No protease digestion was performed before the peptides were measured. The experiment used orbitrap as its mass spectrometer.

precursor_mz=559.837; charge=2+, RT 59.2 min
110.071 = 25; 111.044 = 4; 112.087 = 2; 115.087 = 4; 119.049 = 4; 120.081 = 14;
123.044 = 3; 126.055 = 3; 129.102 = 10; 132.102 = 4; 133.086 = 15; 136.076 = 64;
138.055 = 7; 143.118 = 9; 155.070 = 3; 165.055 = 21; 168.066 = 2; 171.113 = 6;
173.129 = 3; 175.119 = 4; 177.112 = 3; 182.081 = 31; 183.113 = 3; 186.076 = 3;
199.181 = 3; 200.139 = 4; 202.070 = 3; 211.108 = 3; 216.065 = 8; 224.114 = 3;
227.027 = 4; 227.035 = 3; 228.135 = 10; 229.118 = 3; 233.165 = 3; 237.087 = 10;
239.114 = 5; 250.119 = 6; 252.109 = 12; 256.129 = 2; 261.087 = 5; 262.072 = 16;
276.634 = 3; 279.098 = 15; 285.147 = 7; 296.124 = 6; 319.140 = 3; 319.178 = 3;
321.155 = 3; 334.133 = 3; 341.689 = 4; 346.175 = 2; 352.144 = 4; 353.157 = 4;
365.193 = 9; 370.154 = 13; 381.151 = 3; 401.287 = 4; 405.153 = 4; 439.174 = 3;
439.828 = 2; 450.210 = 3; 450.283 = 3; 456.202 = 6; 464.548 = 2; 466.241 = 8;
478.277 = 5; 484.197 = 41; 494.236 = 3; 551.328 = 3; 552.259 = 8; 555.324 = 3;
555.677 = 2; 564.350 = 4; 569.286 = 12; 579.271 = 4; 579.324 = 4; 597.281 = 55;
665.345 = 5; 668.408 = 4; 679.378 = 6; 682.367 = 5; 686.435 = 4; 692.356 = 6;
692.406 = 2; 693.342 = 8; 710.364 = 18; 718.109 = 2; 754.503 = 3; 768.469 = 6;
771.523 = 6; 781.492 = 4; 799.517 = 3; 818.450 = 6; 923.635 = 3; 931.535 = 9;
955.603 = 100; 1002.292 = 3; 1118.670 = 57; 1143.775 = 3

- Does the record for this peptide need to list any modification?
  No, nothing to report.

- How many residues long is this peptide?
  It has 9 residues.

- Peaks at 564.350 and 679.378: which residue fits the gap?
  gap=115.028; residue=aspartate (D); residue mass=115.027

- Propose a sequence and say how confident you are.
  AVLRDLLRY 99%

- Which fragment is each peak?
  * 136.076 = imm Y
* 1118.670 = parent
* 182.081 = y1
* 143.118 = a2
* 931.535 = y7-NH3
* 818.450 = y6-NH3
* 679.378 = y5
* 171.113 = b2
* 668.408 = b6
* 781.492 = b7
* 564.350 = y4
* 551.328 = parent-NH3 2+
* 321.155 = y2-NH3
* 555.324 = b5
* 112.087 = imm R-NH3
Probable co-eluting peptide: MTHNLLLNY [z=2] - y2 296.124, b3 370.154, b4 484.197, b5 597.281, b6 710.364